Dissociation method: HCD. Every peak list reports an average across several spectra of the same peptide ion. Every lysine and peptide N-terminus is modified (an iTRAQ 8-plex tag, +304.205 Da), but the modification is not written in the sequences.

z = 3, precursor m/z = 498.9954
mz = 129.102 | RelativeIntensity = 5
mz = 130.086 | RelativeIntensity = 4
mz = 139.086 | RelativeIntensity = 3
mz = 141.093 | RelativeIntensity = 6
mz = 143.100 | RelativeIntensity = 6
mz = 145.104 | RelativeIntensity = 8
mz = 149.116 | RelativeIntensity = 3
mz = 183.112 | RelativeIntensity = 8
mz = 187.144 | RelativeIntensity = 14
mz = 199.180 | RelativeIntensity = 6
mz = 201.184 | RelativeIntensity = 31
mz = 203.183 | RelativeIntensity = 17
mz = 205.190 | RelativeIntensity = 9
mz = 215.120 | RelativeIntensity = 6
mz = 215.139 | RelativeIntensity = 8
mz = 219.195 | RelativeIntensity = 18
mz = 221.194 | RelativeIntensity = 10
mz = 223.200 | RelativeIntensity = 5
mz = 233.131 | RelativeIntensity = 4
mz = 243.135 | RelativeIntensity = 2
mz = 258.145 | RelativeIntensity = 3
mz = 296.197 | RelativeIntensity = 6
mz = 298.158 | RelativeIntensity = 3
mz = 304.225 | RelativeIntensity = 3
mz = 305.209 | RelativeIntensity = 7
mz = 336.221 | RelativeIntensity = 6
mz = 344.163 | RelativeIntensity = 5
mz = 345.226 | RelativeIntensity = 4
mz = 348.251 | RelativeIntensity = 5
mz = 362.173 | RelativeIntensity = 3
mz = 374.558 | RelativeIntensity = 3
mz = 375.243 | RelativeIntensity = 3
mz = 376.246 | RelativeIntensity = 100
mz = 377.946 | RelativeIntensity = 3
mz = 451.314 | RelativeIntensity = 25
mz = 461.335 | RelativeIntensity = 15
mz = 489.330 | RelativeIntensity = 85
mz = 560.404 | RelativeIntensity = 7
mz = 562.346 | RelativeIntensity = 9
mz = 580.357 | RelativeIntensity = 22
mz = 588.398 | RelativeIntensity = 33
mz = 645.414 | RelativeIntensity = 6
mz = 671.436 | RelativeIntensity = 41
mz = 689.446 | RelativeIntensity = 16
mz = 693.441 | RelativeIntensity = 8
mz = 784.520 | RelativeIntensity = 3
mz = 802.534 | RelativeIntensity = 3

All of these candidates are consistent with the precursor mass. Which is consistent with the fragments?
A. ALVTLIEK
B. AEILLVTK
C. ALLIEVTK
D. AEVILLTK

A

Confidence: 99%
Marked peaks: {"internal-TL-CO": 187.144, "internal-TL": 215.139, "internal-IE": 243.135, "intact tag": 305.209, "y6³⁺": 336.221, "a1": 348.251, "b1": 376.246, "y1": 451.314, "a2": 461.335, "b2": 489.330, "a3": 560.404, "y2-H2O": 562.346, "y2": 580.357, "b3": 588.398, "b4-H2O": 671.436, "b4": 689.446, "y3": 693.441, "b5-H2O": 784.520, "b5": 802.534}